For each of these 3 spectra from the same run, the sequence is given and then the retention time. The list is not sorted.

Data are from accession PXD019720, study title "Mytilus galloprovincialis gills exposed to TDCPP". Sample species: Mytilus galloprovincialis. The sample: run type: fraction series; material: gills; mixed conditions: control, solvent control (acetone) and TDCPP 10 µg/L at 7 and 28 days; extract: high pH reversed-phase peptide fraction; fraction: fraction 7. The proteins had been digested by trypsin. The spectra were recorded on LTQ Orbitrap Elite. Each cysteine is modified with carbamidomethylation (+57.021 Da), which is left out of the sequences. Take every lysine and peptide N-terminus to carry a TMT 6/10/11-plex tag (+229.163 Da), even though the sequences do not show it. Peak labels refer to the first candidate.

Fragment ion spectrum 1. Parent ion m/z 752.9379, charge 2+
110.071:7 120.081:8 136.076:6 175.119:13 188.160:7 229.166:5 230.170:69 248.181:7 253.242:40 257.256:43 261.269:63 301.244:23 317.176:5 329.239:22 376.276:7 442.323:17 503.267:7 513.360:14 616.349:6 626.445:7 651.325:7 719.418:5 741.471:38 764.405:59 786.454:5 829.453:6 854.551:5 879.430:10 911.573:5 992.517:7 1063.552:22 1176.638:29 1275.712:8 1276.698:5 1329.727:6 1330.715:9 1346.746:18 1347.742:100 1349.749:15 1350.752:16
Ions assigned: {"175.119": "y1", "651.325": "y6", "764.405": "y7", "879.430": "y8", "992.517": "y9", "1063.552": "y10", "1176.638": "y11", "329.239": "b1", "442.323": "b2", "513.360": "b3", "626.445": "b4", "741.471": "b5", "854.551": "b6", "911.573": "b7", "301.244": "a1", "120.081": "Imm-F", "230.170": "intact tag"}
Proposed peptide: VLALDLGGTNFR - 0.99
tR = 162.2 min

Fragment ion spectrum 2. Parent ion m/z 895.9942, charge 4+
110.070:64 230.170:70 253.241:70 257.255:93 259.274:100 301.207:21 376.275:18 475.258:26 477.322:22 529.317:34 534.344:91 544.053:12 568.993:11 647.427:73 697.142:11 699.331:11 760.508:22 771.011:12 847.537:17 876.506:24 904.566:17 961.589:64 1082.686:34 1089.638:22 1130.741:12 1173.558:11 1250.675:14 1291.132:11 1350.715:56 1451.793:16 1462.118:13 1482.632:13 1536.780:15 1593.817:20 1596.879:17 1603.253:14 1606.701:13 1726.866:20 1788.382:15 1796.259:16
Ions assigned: {"376.275": "y1", "477.322": "y2", "534.344": "y3", "647.427": "y4", "760.508": "y5", "847.537": "y6", "904.566": "y7", "961.589": "y8", "1089.638": "y9", "1350.715": "y11", "1536.780": "y12", "1593.817": "y13", "301.207": "b1", "529.317": "b3", "1082.686": "b6", "876.506": "b12²⁺", "110.070": "Imm-H", "230.170": "intact tag"}
Proposed peptide: AVEPVKPIGWTDVHGWTCQGGSLLGTK - 0.99
tR = 160.3 min

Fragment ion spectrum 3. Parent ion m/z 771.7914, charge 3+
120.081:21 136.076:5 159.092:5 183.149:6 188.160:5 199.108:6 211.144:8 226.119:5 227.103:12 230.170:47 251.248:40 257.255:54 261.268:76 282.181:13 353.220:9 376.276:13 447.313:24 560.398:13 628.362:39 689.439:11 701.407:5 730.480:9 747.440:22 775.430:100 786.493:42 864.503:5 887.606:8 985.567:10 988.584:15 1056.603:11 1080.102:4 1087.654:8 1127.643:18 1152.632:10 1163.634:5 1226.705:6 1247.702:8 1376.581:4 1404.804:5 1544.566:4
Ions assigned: {"376.276": "y1", "447.313": "y2", "560.398": "y3", "689.439": "y4", "786.493": "y5", "988.584": "y7", "1087.654": "y8", "628.362": "b5", "775.430": "b6", "985.567": "b8", "1056.603": "b9", "1127.643": "b10", "1226.705": "b11", "747.440": "a6", "183.149": "int PL-CO", "199.108": "int TP", "211.144": "int PL", "227.103": "int PE", "282.181": "int PLA", "353.220": "int PLAA", "120.081": "Imm-F", "230.170": "intact tag"}
Proposed peptide: GIGNGFPLAAVVTTPEIAK - 0.99
tR = 191.5 min